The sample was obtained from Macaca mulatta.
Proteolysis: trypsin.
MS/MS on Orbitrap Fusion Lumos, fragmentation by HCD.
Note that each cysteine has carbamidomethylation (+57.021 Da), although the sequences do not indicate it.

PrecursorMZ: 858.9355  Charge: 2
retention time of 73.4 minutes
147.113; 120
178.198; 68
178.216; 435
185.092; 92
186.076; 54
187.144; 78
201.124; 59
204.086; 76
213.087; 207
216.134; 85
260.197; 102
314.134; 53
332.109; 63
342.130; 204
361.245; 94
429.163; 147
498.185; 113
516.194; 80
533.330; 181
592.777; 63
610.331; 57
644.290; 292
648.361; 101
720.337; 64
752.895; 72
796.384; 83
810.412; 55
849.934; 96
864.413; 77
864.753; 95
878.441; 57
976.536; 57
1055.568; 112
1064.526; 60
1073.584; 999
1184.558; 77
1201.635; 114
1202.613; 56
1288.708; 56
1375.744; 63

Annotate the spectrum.
mz,ion
147.113,y1 +K
260.197,y2 +L
361.245,y3 +T
533.330,y5 +TA
648.361,y6 +D
976.536,y9 +NTI
1073.584,y10 +P
1288.708,y12 +SK
1375.744,y13 +S
752.895,y14^2+ +E
810.412,y15^2+ +D
213.087,b2 +PD
342.130,b3 +E
429.163,b4 +S
516.194,b5 +S
644.290,b6 +K
1184.558,b11
592.777,b11^2+
1055.568,y10-H2O
498.185,b5-H2O
720.337,b14-H2O^2+
185.092,a2
314.134,a3
849.934,precursor-H2O^2+
216.134,SK internal
332.109,DES internal

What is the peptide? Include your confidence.
PDESSKPNTIDTATLK
Certainty: very high, 99%
Other contenders: none close

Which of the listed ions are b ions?
b2, b3, b4, b5, b6 and b11.